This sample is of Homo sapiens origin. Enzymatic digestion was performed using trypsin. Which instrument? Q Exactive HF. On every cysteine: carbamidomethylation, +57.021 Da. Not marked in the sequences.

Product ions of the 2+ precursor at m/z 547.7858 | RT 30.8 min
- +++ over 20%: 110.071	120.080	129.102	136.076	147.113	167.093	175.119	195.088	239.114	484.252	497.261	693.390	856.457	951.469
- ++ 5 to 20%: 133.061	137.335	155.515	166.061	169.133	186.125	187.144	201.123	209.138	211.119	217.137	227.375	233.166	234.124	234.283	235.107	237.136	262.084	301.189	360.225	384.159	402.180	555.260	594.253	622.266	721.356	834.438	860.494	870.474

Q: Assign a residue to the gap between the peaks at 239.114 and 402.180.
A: A residue mass of 163.063, that of tyrosine (Y), matches the observed gap of 163.066.

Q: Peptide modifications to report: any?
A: No, none to report.

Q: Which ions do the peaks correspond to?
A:
147.113  y1
360.225  y3
693.390  y6
856.457  y7
497.261  y8(2+)
239.114  b2
402.180  b3
622.266  b5
129.102  y1-18
211.119  a2
384.159  YGY internal
110.071  imm(H)
136.076  imm(Y)

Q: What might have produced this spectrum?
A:
  THYGYINVK (0.99)

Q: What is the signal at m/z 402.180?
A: Peak m/z 402.180 -> b3: the first 3 residues (THY), charge 1+.